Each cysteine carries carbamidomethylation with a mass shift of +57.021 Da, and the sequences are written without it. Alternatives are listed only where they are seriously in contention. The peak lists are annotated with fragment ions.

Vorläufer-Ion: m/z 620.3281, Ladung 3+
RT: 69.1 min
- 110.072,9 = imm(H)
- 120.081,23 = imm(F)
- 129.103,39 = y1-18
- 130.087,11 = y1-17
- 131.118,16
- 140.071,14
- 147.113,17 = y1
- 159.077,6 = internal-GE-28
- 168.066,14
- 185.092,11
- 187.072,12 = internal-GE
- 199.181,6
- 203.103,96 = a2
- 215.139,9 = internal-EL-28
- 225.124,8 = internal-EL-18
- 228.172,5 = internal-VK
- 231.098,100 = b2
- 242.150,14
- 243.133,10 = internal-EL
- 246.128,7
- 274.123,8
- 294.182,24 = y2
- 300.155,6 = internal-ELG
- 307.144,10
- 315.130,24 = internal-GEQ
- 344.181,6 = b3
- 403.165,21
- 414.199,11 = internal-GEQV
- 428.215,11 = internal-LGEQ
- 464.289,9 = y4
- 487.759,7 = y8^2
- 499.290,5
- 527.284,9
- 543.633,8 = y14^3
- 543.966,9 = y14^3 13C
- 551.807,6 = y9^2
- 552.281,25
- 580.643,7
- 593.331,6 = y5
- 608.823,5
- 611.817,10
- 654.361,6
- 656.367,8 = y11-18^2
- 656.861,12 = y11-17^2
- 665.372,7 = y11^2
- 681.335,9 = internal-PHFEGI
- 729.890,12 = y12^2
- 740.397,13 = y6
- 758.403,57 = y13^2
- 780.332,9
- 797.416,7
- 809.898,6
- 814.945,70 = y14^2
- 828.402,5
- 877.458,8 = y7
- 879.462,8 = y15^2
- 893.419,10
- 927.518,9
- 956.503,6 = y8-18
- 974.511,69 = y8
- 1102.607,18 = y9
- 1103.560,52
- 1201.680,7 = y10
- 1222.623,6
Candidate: TELGEQVKPHFEGIFK (secure, 99%)
Modifications: none | Calculated monoisotopic mass: 1857.9625 Da | Error: -0.0 ppm | Explained intensity: 73% | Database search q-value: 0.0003 | Organism: Danio rerio | Observed mass: 1857.962 Da | Order not shown by the fragments: G13-I14

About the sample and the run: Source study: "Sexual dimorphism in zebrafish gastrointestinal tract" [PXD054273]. In terms of species, the sample is from Danio rerio. Sample conditions: material: gastrointestinal tract. Digestion enzyme: trypsin. Fragmentation was carried out by HCD, with Q Exactive HF as the instrument.